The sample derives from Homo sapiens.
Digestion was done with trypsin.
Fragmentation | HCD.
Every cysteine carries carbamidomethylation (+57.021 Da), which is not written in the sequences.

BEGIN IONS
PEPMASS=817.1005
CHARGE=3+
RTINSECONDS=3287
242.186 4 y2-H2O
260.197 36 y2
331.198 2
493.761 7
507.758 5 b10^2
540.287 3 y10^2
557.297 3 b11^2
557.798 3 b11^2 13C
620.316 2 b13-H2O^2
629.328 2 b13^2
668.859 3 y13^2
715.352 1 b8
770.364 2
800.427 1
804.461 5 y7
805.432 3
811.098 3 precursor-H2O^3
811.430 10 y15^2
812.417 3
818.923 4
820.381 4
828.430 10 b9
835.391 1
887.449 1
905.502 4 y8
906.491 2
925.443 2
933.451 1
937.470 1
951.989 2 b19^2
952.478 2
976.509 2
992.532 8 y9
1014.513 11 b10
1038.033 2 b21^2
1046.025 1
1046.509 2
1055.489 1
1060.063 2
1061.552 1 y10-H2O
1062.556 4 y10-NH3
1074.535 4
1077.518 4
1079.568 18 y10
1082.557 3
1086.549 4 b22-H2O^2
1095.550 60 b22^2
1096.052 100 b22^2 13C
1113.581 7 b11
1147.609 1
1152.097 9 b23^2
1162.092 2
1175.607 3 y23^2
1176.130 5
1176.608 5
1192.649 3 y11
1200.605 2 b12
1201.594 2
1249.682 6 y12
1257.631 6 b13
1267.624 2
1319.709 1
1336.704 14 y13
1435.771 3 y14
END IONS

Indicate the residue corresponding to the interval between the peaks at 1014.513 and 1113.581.
The step is 99.068; valine (V) has residue mass 99.068 and matches it.

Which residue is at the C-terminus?
The residue is lysine (K).

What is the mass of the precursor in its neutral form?
First m/z − 1.00728, then × 3: 2448.280 Da.

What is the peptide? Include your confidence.
VGSGSGRNLWVSGLSSTTRATDLK
ID confidence: 99%
Alternative assignments: -

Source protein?
Scaffold attachment factor B2 (SAFB2, Q14151), residues 401 to 424.

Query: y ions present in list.
y2, y7, y8, y9, y10, y11, y12, y13, y14, y15 and y23.

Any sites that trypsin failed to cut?
After R7 and R19; 2 in total.

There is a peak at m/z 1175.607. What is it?
The peak at m/z 1175.607 is assigned to y23^2, which represents the last 23 residues (GSGSGRNLWVSGLSSTTRATDLK), charge 2+.